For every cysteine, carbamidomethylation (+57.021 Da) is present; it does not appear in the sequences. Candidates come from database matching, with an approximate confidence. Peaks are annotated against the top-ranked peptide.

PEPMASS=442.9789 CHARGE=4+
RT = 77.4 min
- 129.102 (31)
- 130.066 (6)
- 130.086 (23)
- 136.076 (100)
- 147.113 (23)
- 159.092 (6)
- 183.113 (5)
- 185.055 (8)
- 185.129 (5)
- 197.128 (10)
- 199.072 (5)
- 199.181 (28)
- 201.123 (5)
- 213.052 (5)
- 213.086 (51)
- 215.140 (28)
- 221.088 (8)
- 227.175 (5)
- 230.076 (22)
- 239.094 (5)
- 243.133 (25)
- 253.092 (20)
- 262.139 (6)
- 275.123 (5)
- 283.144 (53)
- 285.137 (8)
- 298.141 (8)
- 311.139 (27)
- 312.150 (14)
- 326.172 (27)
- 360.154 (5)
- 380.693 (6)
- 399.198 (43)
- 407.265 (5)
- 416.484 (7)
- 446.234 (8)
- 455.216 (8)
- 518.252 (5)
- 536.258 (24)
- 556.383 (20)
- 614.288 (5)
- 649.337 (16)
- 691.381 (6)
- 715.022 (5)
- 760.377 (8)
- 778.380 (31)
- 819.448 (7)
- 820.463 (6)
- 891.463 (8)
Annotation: 129.10 -> y1-H2O | 130.09 -> y1-NH3 | 136.08 -> imm(Y) | 147.11 -> y1 | 199.18 -> int II-CO | 213.09 -> int PD | 215.14 -> int LE-CO | 227.18 -> int II | 243.13 -> int LE | 253.09 -> int HD | 262.14 -> y2 | 275.12 -> int HH | 283.14 -> a2 | 311.14 -> b2 | 326.17 -> int PDL | 360.15 -> int FPD | 380.69 -> y6-H2O++ | 399.20 -> y3 | 446.23 -> y7++ | 518.25 -> y4-H2O | 536.26 -> y4 | 649.34 -> y5 | 760.38 -> y6-H2O | 778.38 -> y6 | 891.46 -> y7
Match: YFPDLEIIELHHDK
Conf.: 99%
Other possibilities: none in contention
PTMs: none
Chemical formula: C83H121N19O24
Theoretical neutral mass: 1767.8832 Da
Cleavages seen: 8 of 13
Source protein: 4-hydroxy-tetrahydrodipicolinate reductase (dapB, Q8DUL9)
Position in protein: 135-148
Neutral mass: 1767.886 Da
Order not fixed by the main ion series: Y1-F2, P3-I7

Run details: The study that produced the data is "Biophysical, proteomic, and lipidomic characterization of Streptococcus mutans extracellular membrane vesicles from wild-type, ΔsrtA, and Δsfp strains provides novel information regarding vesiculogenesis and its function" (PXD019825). Organism of origin: Streptococcus mutans serotype C. Recorded for this sample: material: cytoplasmic membrane; medium: Terleckyj defined medium; genotype: srtA deletion. Digest: trypsin. What were the spectra measured on? Q Exactive HF.